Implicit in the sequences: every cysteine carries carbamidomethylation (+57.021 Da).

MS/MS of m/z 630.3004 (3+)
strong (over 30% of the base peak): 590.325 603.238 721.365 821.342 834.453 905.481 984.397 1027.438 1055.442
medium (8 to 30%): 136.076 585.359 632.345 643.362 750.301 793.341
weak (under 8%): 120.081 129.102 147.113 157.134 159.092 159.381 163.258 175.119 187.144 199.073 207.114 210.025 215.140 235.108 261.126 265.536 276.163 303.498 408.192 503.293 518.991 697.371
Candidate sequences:
#1 DRSEDFAYAIMSNLTR (confident)
Modified residues: none
Molecular formula: C80H125N23O28S
Mass error: +0.5 ppm
Share of listed intensity explained: 83%
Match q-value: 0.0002
Source protein: mitochondrial processing peptidase (CHLRE_12g523850v5, A8J5P7)
Protein positions: 378-393
Precursor neutral mass: 1887.879 Da
Matched peaks:
immonium F	120.081
immonium Y	136.076
y1	175.119
LT-CO internal	187.144
AY-CO internal	207.114
LT internal	215.140
AY internal	235.108
y2	276.163
y4	503.293
y5	590.325
b5	603.238
y6	721.365
b6	750.301
a7	793.341
b7	821.342
y7	834.453
y8	905.481
b8	984.397
b9	1055.442

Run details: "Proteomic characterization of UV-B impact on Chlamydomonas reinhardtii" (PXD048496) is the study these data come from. Biological source: Chlamydomonas reinhardtii. Recorded for this sample: material: cells, membrane-enriched pellet; treatment: UV-B; time: 16 h; medium: High Salt Medium. The peptides result from digestion with trypsin. For these measurements the instrument was Q Exactive HF.